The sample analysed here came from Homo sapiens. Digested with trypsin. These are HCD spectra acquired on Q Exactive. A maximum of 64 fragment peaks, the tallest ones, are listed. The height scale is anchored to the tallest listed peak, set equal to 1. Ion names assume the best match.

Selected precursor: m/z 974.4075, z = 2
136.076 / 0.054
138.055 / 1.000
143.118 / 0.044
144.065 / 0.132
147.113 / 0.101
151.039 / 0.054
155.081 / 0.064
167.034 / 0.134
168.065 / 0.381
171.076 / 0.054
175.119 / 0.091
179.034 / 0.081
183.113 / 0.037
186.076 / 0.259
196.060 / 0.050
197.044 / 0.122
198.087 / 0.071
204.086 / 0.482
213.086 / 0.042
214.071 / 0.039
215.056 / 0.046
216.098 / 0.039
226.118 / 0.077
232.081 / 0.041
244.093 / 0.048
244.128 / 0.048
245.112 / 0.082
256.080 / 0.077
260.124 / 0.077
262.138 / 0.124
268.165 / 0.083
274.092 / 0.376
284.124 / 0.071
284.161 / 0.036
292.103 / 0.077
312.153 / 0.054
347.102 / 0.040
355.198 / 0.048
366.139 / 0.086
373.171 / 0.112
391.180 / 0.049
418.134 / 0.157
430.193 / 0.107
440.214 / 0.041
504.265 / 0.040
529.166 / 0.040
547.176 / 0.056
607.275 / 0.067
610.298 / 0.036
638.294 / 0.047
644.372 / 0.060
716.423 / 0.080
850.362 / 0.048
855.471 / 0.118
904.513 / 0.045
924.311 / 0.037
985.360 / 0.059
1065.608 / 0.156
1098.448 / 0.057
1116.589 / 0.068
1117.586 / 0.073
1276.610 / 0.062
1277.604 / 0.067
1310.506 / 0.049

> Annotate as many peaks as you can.
- 147.113: y1 +K
- 262.138: y2 +D
- 391.180: y3 +E
- 504.265: y4 +L
- 607.275: y5 +C
- 850.362: y7 +NE
- 1310.506: y11
- 216.098: b3 +ASG
- 638.294: b7
- 985.360: b10 +CED
- 1098.448: b11 +I
- 244.128: y2-18
- 245.112: y2-17
- 373.171: y3-18
- 198.087: b3-18

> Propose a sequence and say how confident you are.
ASGLGDHCEDINECLEDK (99%)

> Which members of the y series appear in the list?
y1, y2, y3, y4, y5, y7 and y11.

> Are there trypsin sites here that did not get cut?
It has none.

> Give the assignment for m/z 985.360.
The peak at m/z 985.360 is assigned to b10, which represents the first 10 residues (ASGLGDHCED), charge 1+.